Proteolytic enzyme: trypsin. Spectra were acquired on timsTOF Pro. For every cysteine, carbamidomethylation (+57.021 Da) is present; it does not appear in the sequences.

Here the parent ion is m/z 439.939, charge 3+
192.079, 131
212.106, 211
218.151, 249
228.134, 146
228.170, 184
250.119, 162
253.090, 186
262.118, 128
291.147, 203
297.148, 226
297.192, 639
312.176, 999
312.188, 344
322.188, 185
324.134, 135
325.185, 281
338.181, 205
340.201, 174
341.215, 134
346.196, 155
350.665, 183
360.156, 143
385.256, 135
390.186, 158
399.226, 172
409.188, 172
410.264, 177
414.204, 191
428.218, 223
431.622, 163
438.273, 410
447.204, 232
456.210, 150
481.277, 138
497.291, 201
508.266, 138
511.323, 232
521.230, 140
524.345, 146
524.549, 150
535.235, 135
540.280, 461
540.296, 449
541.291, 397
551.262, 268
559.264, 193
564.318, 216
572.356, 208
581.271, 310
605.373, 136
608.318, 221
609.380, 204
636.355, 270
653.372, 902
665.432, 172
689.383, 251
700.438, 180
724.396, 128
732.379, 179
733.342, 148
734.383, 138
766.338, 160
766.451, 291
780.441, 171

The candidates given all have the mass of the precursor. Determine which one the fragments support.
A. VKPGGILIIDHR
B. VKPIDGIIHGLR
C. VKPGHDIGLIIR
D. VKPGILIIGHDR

Best fit: A
b and y ions matched to peaks: 8 for A, 3 for B, 3 for C and 3 for D.

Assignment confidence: 99%
Identified fragments:
  228.134 int. GGI
  228.170 b2
  312.176 y2
  325.185 int. PGGI
  341.215 int. GGIL
  409.188 y3-H2O
  438.273 int. PGGIL
  497.291 y9²⁺
  540.296 y4
  572.356 b11²⁺
  636.355 y5-NH3
  653.372 y5
  665.432 b7
  766.451 y6